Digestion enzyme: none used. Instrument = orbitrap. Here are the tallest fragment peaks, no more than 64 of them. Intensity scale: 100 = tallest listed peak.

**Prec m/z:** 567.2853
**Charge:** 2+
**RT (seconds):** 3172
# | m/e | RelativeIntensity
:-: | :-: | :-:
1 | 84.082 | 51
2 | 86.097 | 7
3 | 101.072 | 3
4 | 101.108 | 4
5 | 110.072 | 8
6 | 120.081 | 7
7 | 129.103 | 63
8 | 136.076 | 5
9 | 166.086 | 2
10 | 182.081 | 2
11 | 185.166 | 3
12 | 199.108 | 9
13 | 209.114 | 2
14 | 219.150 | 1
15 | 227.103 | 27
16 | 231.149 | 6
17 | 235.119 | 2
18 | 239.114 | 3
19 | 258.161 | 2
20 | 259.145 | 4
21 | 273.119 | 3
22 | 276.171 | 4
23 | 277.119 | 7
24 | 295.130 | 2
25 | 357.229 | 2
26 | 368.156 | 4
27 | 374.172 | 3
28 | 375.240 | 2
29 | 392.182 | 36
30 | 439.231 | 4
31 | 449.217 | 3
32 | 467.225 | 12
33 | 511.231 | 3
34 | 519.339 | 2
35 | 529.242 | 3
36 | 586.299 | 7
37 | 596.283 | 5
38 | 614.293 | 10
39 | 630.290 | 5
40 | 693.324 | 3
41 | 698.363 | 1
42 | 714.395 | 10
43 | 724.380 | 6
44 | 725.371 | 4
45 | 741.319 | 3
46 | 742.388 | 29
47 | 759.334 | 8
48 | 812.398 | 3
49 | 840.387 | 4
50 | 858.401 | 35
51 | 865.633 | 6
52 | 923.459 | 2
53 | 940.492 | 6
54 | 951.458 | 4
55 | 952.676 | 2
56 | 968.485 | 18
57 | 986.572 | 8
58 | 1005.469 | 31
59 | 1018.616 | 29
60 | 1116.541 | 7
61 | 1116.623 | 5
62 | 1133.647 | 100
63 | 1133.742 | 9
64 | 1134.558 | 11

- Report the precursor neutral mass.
  The calculation (m/z − 1.00728) × 2 returns 1132.556 Da.

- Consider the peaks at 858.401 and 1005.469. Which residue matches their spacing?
  The difference is 147.068, which corresponds to phenylalanine (F), residue mass 147.068.

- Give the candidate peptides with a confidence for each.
  KFVETHPEF
Confidence: 99%

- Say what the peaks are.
  84.082 -> imm. K-NH3 | 101.108 -> a1 | 110.072 -> imm. H | 120.081 -> imm. F | 166.086 -> y1 | 258.161 -> b2-H2O | 259.145 -> b2-NH3 | 276.171 -> b2 | 277.119 -> y2-H2O | 295.130 -> y2 | 357.229 -> b3-H2O | 368.156 -> int(ETH) | 374.172 -> y3-H2O | 375.240 -> b3 | 392.182 -> y3 | 467.225 -> int(VETH) | 511.231 -> y4-H2O | 529.242 -> y4 | 630.290 -> y5 | 714.395 -> a6 | 724.380 -> b6-H2O | 741.319 -> y6-H2O | 742.388 -> b6 | 759.334 -> y6 | 840.387 -> y7-H2O | 858.401 -> y7 | 940.492 -> a8 | 951.458 -> b8-NH3 | 968.485 -> b8 | 1005.469 -> y8

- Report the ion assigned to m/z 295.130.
  Peak m/z 295.130 -> y2: the last 2 residues (EF), charge 1+.

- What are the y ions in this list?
  y1, y2, y3, y4, y5, y6, y7 and y8.